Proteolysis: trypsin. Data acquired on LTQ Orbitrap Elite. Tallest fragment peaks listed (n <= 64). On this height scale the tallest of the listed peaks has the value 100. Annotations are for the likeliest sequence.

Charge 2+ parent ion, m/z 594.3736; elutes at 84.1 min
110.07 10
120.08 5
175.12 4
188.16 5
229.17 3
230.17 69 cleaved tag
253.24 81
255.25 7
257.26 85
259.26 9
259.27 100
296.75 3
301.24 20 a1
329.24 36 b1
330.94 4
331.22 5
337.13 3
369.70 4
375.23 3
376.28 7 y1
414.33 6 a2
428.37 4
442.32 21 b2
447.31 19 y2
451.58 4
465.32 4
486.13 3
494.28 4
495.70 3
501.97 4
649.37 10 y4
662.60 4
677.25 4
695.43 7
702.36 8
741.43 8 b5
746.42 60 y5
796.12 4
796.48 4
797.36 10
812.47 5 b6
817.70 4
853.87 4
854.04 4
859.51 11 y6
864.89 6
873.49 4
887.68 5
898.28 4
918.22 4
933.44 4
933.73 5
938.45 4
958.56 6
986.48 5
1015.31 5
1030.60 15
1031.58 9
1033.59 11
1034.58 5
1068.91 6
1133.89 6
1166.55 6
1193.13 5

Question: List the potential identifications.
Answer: {"[+229.1629]-VIPSDAK[+229.1629]": "95%"}

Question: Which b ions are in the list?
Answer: b1, b2, b5 and b6.

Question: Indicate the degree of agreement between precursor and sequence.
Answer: That is an error of -0.1 ppm, since the calculated m/z is 594.3736.